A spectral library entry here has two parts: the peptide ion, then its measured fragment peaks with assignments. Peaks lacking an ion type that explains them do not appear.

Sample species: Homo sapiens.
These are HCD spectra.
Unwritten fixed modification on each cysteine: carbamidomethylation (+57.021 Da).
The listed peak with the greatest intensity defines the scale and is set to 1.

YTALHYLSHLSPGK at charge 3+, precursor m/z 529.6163
    110.072	0.35 (imm. H)
    129.102	0.22 (y1-H2O)
    130.087	0.08 (y1-NH3)
    136.076	1.00 (imm. Y)
    147.113	0.11 (y1)
    173.092	0.08 (internal-TA)
    201.123	0.20 (internal-LS)
    204.134	0.13 (y2)
    223.155	0.08 (internal-LH-CO)
    237.123	0.40 (a2)
    247.107	0.20 (b2-H2O)
    251.150	0.13 (internal-LH)
    265.118	0.15 (b2)
    283.176	0.06 (y3-H2O)
    301.130	0.07 (internal-HY)
    301.187	0.60 (y3)
    318.146	0.16 (b3-H2O)
    322.188	0.13 (internal-ALH)
    388.219	0.27 (y4)
    441.577	0.10 (y12^3)
    475.264	0.09 (y13^3)
    501.296	0.09 (y5)
    569.804	0.41 (y10^2)
    626.342	0.11 (y11^2)
    661.865	0.23 (y12^2)
    712.386	0.22 (y13^2)
    725.397	0.15 (y7)
    838.479	0.14 (y8)
    1001.537	0.22 (y9)
Confidence in the match: very high

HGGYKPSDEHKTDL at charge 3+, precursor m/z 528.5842
    110.071	1.00 (imm. H)
    195.086	0.42 (b2)
    217.080	0.17 (internal-TD)
    234.098	0.10 (b3-H2O)
    247.127	0.30 (y2)
    252.107	0.27 (b3)
    320.661	0.16 (b6^2)
    387.177	0.40 (a4)
    415.168	0.52 (b4)
    421.689	0.16 (b8^2)
    476.269	0.14 (y4)
    521.242	0.53 (y9^2)
    522.583	0.65 (parent-H2O^3)
    543.263	0.32 (b5)
    554.737	0.41 (b10^2)
    613.326	0.13 (y5)
    618.786	0.85 (b11^2)
    694.309	0.17 (internal-PSDEHK)
    723.839	0.43 (y13^2)
    724.350	0.33 (y6-H2O)
    742.359	0.13 (y6)
    971.419	0.13 (b9)
    1041.480	0.18 (y9)
Confidence in the match: very high